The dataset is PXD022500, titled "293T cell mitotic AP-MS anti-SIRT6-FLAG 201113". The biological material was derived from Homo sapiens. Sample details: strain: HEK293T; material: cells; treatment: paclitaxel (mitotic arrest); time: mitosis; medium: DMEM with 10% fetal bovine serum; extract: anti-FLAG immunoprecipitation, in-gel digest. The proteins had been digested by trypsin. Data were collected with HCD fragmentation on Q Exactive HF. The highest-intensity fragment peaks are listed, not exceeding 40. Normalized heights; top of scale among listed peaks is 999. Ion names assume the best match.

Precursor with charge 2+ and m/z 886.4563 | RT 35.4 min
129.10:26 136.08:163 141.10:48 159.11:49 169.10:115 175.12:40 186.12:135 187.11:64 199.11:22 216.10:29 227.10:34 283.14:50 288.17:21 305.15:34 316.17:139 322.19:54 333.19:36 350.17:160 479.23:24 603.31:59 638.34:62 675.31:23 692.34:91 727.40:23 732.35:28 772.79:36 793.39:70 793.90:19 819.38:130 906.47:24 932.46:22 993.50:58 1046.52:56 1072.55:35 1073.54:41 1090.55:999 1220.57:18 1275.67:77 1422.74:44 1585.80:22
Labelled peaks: y1 (175.12); y2 (322.19); y6 (692.34); y7 (793.39); y8 (906.47); y9 (993.50); y10 (1090.55); y11 (1275.67); y11(2+) (638.34); y12 (1422.74); y13 (1585.80); b2 (187.11); b3 (350.17); y6-17 (675.31); y10-18 (1072.55); b2-18 (169.10); b4-18 (479.23); a2 (159.11); internal TP (199.11); internal FK[Carbamidomethyl] (333.19); immonium Y (136.08)
Candidate peptides:
- SVYFK[Carbamidomethyl]PSLTPSGEFR (90%)
Chemical formula: C82H122N20O24; Calculated mass: 1770.8941 Da; Precursor error: +2.2 ppm; Matched intensity: 70%; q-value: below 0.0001; Protein: Nuclear pore complex protein Nup153 (NUP153, P49790); Species: Homo sapiens; Residues the ladder does not order: S1-V2, P10-E13